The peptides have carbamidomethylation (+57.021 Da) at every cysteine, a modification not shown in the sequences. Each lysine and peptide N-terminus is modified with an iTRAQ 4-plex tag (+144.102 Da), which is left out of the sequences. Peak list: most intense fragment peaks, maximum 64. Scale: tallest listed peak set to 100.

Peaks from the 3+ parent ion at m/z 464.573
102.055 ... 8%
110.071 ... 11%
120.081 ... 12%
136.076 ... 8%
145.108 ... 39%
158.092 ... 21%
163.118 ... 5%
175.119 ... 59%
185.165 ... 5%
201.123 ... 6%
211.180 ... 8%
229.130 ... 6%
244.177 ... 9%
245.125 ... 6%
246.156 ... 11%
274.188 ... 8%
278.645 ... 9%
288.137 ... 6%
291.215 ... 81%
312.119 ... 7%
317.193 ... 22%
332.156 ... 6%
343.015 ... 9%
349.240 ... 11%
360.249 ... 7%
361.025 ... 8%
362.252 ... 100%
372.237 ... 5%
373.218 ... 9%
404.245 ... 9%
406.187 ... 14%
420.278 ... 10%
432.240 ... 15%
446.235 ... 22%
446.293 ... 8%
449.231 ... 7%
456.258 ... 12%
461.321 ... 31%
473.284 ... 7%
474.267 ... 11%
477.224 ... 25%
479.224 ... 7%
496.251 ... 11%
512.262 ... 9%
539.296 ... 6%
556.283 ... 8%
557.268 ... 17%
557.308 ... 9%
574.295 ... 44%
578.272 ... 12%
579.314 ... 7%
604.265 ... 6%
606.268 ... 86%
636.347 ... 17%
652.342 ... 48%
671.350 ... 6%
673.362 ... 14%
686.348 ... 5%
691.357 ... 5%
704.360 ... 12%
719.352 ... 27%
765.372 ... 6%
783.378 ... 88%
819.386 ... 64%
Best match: TCAELVQEAAR
How sure: 99%
Elemental formula: C54[13C]3H98N17[15N]O20S
Explained intensity: 38%
Bonds covered: 9 of 10
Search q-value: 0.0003
From protein: Deaminated glutathione amidase (Nit1, Q8VDK1)
Location: 62-72
Organism: Mus musculus
Observed mass: 1390.697 Da
Order not shown by the fragments: none
Assigned peaks:
imm E: 102.06
intact tag: 145.11
y1-NH3+: 158.09
y1+: 175.12
y2-NH3+: 229.13
b1+: 246.16
y5-H2O++: 278.65
y3+: 317.19
b2+: 406.19
y4+: 446.24
a3+: 449.23
b3+: 477.22
y5-H2O+: 556.28
y5-NH3+: 557.27
y5+: 574.30
a4+: 578.27
b4+: 606.27
y6+: 673.36
a5+: 691.36
b5+: 719.35

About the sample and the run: The material is from Mus musculus. Cmtm4 knockout mice made by CRISPR-Cas9 show male infertility. Sperm proteins from pooled knockout and wild-type mice were compared by iTRAQ-labelled quantitative proteomics. Experimental condition: material: sperm; itraq mix: Cmtm4 knockout and wild type. The peptides result from digestion with trypsin. Instrument for these spectra: Q Exactive.